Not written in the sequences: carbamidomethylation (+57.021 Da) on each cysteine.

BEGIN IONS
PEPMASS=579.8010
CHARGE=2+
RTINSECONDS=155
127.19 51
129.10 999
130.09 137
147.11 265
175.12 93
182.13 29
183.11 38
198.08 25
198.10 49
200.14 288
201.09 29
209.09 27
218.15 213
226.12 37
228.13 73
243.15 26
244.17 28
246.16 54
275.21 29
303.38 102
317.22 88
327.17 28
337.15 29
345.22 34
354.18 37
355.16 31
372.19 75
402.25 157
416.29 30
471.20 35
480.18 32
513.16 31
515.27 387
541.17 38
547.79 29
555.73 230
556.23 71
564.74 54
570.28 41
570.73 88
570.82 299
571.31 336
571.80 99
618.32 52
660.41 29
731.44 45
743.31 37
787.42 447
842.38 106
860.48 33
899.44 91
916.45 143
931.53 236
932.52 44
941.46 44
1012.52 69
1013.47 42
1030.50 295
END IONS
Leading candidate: KNEPNCVVAK [99%]
Mods: only the fixed ones; Chemical formula: C48H83N15O16S; Calculated monoisotopic mass: 1157.5863 Da; Backbone bonds with an ion: 7 of 9; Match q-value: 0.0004; Organism: Stylophora pistillata; Precursor neutral mass: 1157.587 Da
Ion assignments:
y1-18 129.10
y1-17 130.09
y1 147.11
y2-18 200.14
y2 218.15
b2-17 226.12
b2 243.15
y3 317.22
b3-18 354.18
b3-17 355.16
b3 372.19
y4 416.29
internal-PNCV 471.20
b6 743.31
y7 787.42
b7 842.38
y8-17 899.44
y8 916.45
b8 941.46
y9-17 1013.47
y9 1030.50

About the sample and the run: Digestion: trypsin. Dissociation method: HCD.